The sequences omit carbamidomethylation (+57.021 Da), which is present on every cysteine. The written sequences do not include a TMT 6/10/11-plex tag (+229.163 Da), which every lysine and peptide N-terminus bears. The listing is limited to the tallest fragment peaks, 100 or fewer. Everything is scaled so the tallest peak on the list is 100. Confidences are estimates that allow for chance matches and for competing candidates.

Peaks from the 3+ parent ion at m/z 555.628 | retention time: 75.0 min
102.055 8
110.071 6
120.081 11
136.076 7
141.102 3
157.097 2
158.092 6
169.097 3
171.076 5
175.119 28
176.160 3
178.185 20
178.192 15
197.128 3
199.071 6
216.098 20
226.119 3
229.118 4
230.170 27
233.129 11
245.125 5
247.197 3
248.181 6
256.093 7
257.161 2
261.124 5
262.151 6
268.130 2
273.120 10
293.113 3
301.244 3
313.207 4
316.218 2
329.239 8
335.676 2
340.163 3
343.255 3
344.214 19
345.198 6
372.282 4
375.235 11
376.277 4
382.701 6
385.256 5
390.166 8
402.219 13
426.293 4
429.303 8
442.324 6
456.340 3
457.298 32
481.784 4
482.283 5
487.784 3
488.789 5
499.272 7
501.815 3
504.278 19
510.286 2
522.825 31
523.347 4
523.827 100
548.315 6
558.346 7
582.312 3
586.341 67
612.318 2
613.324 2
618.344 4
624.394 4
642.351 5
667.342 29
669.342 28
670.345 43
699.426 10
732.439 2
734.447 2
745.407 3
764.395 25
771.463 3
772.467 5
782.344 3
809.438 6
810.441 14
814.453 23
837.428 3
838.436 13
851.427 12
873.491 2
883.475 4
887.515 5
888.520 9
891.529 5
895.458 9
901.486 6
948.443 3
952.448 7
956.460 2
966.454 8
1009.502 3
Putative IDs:
1. NIEIDSPYEISR (secure)
Theoretical neutral mass: 1663.8620 Da
Bonds covered: 11 of 11
Protein's organism: Homo sapiens
Observed mass: 1663.862 Da
Order not shown by the fragments: none
Interpreted peaks:
y1+	175.12
y2+	262.15
y3+	375.24
y4+	504.28
y5+	667.34
y6+	764.40
y6++	382.70
y7+	851.43
y8+	966.45
b1+	344.21
b2+	457.30
b3+	586.34
b4+	699.43
b5+	814.45
b6+	901.49
y1-NH3+	158.09
y2-NH3+	245.13
y8-H2O+	948.44
b6-H2O+	883.48
a1+	316.22
a2+	429.30
a3+	558.35
a6+	873.49
int PYE	390.17
immonium E	102.06
immonium Y	136.08
intact tag	230.17

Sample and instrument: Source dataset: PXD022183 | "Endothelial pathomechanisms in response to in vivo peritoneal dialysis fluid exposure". Species of origin: Homo sapiens. The protease here was trypsin. Precursors were fragmented using HCD; instrument: Q Exactive.